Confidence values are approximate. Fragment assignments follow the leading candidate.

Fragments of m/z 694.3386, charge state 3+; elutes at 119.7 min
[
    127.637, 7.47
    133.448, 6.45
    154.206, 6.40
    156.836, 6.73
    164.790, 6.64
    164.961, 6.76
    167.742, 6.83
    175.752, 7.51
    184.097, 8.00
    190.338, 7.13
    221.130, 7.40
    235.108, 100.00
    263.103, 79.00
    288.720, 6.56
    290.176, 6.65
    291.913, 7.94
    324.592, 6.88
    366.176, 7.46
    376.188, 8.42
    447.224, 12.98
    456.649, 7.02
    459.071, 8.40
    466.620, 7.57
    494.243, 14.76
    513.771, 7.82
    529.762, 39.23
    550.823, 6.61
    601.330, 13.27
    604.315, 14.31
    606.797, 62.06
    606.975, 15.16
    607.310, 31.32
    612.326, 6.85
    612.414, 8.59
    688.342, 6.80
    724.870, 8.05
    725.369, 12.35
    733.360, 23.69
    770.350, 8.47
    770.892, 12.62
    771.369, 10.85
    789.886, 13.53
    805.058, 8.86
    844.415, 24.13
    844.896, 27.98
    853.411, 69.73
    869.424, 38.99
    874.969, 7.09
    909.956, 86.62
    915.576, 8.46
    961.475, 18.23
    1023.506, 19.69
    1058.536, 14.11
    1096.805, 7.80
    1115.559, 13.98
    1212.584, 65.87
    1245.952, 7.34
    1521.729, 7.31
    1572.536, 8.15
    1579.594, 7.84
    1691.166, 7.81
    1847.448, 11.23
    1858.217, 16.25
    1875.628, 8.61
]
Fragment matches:
m/z 604.315: y5
m/z 733.360: y6
m/z 961.475: y7
m/z 1058.536: y8
m/z 529.762: y8++
m/z 1212.584: y10
m/z 606.797: y10++
m/z 724.870: y12++
m/z 853.411: y14++
m/z 909.956: y15++
m/z 606.975: y15+++
m/z 263.103: b2
m/z 376.188: b3
m/z 770.350: b6
m/z 869.424: b7
m/z 1023.506: b9
m/z 844.415: y14-H2O++
m/z 844.896: y14-NH3++
m/z 235.108: a2
m/z 688.342: precursor-H2O+++
m/z 366.176: EHV internal
m/z 607.310: y15+++ 13C
m/z 725.369: y12++ 13C
Sequences that fit:
1) DFIQEHVPGPK[Succinyl]ESTHLF, probability 0.90
Modifications: succinylation on K11 | Chemical formula: C95H137N23O30 | Calculated monoisotopic mass: 2079.9902 Da | Precursor error: +1.8 ppm | Protein match: NADH-cytochrome b5 reductase 2 (MCR1, P36060) | Taxon: Saccharomyces cerevisiae | Observed mass: 2079.994 Da | Residues the ladder does not order: D1-F2, Q4-E5, P8-G9, S13-F17

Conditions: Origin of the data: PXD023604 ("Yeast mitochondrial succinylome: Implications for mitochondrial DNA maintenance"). Organism: Saccharomyces cerevisiae. The study maps lysine succinylation of proteins in purified mitochondria of Saccharomyces cerevisiae. Mitoplasts from wild type and an LSC1 deletion strain (succinyl-CoA ligase subunit) were analysed in biological triplicates, with anti-succinyllysine enrichment and a protein background aliquot. Mitoplast proteins acetone-precipitated, reduced, alkylated, trypsin-digested, oxidised with H2O2, C18 SPE; 5% kept for protein background, 95% enriched with anti-succinyllysine antibody resin; LC-MS/MS on LTQ Orbitrap Elite. The sample: material: mitochondria (mitoplasts); genotype: wild type; extract: anti-succinyllysine enrichment. The protease here was trypsin. Instrument and fragmentation method: LTQ Orbitrap Elite, HCD.